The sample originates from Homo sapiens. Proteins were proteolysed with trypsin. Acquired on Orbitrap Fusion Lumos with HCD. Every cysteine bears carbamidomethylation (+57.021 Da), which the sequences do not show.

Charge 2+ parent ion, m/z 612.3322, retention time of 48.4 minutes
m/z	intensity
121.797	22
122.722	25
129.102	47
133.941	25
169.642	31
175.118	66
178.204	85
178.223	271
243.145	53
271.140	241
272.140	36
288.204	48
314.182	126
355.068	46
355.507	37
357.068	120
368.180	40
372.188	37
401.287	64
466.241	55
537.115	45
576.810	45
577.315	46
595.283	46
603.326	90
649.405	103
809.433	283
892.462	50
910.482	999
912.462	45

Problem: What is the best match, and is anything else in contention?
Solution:
* AK(+114.04)TCTFILR [99%]

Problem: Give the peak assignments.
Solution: y1 175.12, y2 288.20, y3 401.29, y5 649.41, y6 809.43, y7 910.48, y8(2+) 576.81, b2 314.18, y7-18 892.46, parent-18(2+) 603.33, y8(2+) isotope 577.32

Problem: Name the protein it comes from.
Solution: T-complex protein 1 subunit eta (CCT7, Q99832), residues 367 to 375.

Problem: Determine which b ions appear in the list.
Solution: b2.

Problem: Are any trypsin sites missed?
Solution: Zero.

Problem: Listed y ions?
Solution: y1, y2, y3, y5, y6, y7 and y8.